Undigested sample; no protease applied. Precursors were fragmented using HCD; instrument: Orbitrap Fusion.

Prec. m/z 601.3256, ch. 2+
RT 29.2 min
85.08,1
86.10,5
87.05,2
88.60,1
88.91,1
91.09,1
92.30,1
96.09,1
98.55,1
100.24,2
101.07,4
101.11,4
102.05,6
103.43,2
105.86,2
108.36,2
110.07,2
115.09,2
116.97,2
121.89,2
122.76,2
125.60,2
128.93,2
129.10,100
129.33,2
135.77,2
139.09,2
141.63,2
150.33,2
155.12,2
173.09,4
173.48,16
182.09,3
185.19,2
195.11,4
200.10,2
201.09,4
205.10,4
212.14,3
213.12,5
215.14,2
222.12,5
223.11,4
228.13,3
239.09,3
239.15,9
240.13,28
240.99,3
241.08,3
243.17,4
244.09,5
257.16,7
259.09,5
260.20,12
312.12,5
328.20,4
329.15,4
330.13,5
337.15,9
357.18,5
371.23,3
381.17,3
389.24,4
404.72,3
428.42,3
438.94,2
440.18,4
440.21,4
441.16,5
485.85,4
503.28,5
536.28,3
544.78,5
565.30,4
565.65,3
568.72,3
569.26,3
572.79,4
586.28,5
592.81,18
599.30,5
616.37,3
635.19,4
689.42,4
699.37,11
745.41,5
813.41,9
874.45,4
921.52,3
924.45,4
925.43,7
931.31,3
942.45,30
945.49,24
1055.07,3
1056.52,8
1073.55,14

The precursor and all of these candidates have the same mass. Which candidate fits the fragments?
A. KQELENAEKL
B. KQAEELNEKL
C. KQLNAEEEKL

Option B, KQAEELNEKL. Matched b and y ions by option: 7 for A, 14 for B and 7 for C.

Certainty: very strong
Fragment matches:
m/z 86.10: imm. L/I
m/z 87.05: imm. N
m/z 101.07: imm. Q
m/z 101.11: a1+
m/z 102.05: imm. E
m/z 173.09: int(AE-CO)
m/z 200.10: int(QA)
m/z 201.09: int(AE)
m/z 228.13: int(LN)
m/z 239.15: b2-H2O+
m/z 240.13: b2-NH3+
m/z 241.08: int(EE-H2O)
m/z 243.17: y2-NH3+
m/z 244.09: int(NE)
m/z 257.16: b2+
m/z 259.09: int(EE)
m/z 260.20: y2+
m/z 312.12: int(AEE-H2O)
m/z 328.20: b3+
m/z 329.15: int(QAE)
m/z 330.13: int(AEE)
m/z 357.18: int(ELN)
m/z 371.23: y3-H2O+
m/z 389.24: y3+
m/z 440.21: b4-NH3+
m/z 503.28: y4+
m/z 569.26: b5-NH3+
m/z 586.28: b5+
m/z 592.81: p-NH3++
m/z 616.37: y5+
m/z 699.37: b6+
m/z 745.41: y6+
m/z 813.41: b7+
m/z 874.45: y7+
m/z 925.43: b8-NH3+
m/z 942.45: b8+
m/z 945.49: y8+
m/z 1056.52: y9-NH3+
m/z 1073.55: y9+